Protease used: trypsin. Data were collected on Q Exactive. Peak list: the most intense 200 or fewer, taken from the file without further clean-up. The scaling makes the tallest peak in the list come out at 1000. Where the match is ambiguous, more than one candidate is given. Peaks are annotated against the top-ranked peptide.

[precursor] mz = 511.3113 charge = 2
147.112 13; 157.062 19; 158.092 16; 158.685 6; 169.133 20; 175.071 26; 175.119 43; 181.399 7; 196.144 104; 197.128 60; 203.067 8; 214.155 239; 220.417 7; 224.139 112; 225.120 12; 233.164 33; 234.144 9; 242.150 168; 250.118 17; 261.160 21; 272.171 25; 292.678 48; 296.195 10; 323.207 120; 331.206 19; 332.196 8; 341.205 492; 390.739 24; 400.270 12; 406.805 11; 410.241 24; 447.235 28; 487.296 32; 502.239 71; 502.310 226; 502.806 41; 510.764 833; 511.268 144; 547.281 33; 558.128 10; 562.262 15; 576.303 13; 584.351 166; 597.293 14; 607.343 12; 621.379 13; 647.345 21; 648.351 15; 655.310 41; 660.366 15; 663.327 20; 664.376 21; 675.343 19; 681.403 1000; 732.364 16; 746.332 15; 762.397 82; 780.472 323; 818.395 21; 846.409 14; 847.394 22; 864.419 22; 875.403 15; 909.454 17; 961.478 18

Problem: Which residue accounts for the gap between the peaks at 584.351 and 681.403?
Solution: The gap comes to 97.052. The residue that fits is proline (P), residue mass 97.053.

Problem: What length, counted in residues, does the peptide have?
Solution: A total of 9 residues.

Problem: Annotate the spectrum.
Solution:
175.119 → y1 +R
272.171 → y2 +P
400.270 → y3 +K
487.296 → y4 +S
584.351 → y5 +P
292.678 → y5^2+
681.403 → y6 +P
341.205 → y6^2+
780.472 → y7 +V
390.739 → y7^2+
242.150 → b2 +QI
158.092 → y1-17
664.376 → y6-17
332.196 → y6-18^2+
224.139 → b2-18
225.120 → b2-17
323.207 → b3-18
214.155 → a2
502.310 → p-18^2+
169.133 → internal VP-28
197.128 → internal VP
410.241 → internal PPSK

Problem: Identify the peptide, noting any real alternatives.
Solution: QIVPPSKPR
Probability correct: 99%
Other candidates: none found

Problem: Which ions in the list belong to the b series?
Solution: b2.

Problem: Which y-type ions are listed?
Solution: y1, y2, y3, y4, y5, y6 and y7.